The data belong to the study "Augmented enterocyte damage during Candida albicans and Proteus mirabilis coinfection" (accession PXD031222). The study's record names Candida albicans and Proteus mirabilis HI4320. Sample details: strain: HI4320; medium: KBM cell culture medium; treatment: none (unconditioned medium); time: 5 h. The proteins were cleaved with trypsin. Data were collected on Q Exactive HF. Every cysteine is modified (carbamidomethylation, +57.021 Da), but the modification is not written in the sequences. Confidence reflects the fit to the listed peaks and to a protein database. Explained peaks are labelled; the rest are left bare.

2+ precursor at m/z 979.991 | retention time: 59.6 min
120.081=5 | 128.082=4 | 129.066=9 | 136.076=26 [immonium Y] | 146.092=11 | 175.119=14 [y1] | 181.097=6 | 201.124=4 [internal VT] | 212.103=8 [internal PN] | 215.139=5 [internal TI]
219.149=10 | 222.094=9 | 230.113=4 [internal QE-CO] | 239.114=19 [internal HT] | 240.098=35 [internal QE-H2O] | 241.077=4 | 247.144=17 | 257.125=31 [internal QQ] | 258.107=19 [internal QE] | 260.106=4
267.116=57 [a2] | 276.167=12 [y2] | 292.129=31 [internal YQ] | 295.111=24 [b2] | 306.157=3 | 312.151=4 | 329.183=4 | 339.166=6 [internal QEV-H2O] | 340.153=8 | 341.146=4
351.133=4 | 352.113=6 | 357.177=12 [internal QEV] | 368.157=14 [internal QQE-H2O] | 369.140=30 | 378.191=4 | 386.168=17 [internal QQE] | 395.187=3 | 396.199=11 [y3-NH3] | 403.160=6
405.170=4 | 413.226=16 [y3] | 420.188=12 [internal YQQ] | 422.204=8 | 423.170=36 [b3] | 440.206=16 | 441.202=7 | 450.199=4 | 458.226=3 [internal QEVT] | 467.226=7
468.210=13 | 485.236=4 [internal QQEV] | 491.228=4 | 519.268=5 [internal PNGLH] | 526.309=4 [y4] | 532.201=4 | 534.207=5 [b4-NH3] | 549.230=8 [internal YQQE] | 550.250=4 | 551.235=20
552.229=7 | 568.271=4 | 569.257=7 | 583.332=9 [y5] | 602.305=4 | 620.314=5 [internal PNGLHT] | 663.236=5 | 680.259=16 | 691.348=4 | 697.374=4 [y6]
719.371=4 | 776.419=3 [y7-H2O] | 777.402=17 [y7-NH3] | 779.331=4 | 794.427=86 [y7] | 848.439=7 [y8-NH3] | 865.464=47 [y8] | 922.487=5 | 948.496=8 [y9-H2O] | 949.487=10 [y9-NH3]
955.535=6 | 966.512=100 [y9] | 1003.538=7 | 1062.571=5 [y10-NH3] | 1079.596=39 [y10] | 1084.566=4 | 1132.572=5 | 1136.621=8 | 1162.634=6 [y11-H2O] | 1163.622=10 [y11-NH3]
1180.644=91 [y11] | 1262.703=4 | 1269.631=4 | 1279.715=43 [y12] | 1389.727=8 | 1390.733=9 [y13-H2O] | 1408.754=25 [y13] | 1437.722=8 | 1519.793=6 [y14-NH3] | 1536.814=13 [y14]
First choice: MYQQEVTITAPNGLHTR
Confidence: secure, 99%
PTMs: none
Molecular formula: C84H135N25O27S
Source protein: Phosphocarrier protein HPr (hpr, B4EZR6)
Species: Proteus mirabilis
Precursor neutral mass: 1957.967 Da